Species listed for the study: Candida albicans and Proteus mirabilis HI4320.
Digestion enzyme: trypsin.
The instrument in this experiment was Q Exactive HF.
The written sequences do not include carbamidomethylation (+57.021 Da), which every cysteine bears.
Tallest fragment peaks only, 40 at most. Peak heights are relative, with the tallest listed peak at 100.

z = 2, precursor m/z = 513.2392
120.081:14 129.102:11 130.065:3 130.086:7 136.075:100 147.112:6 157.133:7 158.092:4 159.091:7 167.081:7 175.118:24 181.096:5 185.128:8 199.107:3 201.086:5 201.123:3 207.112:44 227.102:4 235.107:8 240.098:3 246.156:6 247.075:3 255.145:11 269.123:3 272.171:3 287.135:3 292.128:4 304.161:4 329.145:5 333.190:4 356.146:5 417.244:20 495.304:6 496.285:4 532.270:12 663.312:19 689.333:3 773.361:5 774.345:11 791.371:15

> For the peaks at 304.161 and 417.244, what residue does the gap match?
The peaks are 113.083 apart, matching leucine or isoleucine (L/I) with residue mass 113.084.

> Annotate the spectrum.
immonium Y 136.075; y1-NH3 158.092; y1 175.118; a2 207.112; b2 235.107; MD internal 247.075; y2-NH3 287.135; YQ internal 292.128; y2 304.161; y3 417.244; y4 532.270; y5 663.312; y6-H2O 773.361; y6-NH3 774.345; y6 791.371

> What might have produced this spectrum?
AYQMDLER
Estimated confidence: very high

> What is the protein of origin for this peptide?
O-antigen chain length determinant (wzz, B4F1Q0, Proteus mirabilis), residues 223 to 230.

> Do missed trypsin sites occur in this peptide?
No, none.

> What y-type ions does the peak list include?
y1, y2, y3, y4, y5 and y6.

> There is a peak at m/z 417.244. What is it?
The m/z 417.244 peak is y3, meaning the last 3 residues (LER), charge 1+.